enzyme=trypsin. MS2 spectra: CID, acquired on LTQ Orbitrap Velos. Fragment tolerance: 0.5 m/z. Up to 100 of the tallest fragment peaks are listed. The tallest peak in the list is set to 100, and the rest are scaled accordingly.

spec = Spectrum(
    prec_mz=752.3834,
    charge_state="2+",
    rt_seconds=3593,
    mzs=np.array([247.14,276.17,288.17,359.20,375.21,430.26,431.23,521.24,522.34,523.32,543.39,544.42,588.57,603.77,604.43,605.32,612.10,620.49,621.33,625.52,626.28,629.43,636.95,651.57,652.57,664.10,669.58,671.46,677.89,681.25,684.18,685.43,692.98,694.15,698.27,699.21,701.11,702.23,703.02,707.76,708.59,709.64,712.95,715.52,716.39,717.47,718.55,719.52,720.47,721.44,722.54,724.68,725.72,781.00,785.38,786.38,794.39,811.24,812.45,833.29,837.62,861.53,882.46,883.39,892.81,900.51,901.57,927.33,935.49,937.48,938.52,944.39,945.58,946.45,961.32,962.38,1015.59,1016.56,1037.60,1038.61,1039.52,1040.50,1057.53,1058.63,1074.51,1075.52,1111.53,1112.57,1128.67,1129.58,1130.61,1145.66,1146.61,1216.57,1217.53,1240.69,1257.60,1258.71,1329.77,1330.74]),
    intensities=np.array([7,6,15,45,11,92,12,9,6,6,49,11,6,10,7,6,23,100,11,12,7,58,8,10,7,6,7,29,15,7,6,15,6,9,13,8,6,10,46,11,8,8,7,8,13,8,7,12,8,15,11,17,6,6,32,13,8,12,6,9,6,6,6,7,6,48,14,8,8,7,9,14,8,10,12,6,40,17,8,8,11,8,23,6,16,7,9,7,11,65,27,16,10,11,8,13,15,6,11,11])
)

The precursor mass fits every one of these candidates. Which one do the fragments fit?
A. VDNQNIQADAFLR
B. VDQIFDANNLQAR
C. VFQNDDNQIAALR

The answer is C.

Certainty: 99%
Fragment ions:
288.17,y2
359.20,y3
430.26,y4
543.39,y5
671.46,y6
785.38,y7
900.51,y8
1015.59,y9
1129.58,y10
1257.60,y11
629.43,y11 2+
703.02,y12 2+
247.14,b2
375.21,b3
604.43,b5
833.29,b7
961.32,b8
1074.51,b9
1145.66,b10
1216.57,b11
1329.77,b12
882.46,y8-H2O
883.39,y8-NH3
1111.53,y10-H2O
620.49,y11-H2O 2+
702.23,b6-NH3
944.39,b8-NH3
1057.53,b9-NH3
431.23,y4 isotope
544.42,y5 isotope
786.38,y7 isotope
901.57,y8 isotope
945.58,b8-NH3 isotope
962.38,b8 isotope
1016.56,y9 isotope
1058.63,b9-NH3 isotope
1075.52,b9 isotope
1130.61,y10 isotope
1146.61,b10 isotope
1217.53,b11 isotope
1258.71,y11 isotope